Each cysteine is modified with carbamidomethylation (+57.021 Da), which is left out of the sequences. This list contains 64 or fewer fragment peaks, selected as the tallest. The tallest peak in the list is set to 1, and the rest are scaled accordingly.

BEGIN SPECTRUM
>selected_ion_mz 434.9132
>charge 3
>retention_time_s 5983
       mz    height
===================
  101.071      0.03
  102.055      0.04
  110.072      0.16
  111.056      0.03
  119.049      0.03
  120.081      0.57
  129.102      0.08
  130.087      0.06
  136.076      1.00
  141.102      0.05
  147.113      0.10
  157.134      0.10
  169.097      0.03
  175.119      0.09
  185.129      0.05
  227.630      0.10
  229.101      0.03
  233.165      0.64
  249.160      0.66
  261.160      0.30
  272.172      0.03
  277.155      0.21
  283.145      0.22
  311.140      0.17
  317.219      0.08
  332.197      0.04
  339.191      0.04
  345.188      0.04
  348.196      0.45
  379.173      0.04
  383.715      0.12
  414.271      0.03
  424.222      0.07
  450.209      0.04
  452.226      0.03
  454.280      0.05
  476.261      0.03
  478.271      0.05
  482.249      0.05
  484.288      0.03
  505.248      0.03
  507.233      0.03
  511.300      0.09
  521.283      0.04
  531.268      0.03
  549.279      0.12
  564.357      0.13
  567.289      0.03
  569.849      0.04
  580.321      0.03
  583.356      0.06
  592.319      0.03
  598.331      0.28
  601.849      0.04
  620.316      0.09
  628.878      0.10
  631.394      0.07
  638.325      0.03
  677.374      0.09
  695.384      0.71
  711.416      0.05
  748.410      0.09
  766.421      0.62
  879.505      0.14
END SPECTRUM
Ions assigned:
147.113,y1 +K
317.219,y3 +GL
454.280,y4 +H
511.300,y5 +G
598.331,y6 +S
695.384,y7 +P
348.196,y7^2
766.421,y8 +A
383.715,y8^2
879.505,y9 +I
277.155,b2 +LY
424.222,b3 +F
129.102,y1-H2O
130.087,y1-NH3
580.321,y6-H2O
677.374,y7-H2O
339.191,y7-H2O^2
748.410,y8-H2O
249.160,a2
141.102,internal AP-CO
157.134,internal IA-CO
169.097,internal AP
185.129,internal IA
233.165,internal FI-CO
261.160,internal FI
283.145,internal YF-CO
311.140,internal YF
332.197,internal FIA
379.173,internal PSGH
549.279,internal PSGHGL
110.072,immonium H
120.081,immonium F
136.076,immonium Y
Plausible peptides:
#1 LYFIAPSGHGLK (0.99)
Modifications: none | Molecular formula: C63H95N15O15 | Calculated mass: 1301.7132 Da | Source protein: Septin-7 (SEPTIN7, Q16181) | Protein positions: 162-173 | Protein's organism: Homo sapiens | Neutral mass: 1301.718 Da | Order not shown by the fragments: L1-Y2, G10-L11

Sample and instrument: The sample derives from Homo sapiens. MS2 fragmentation method: HCD.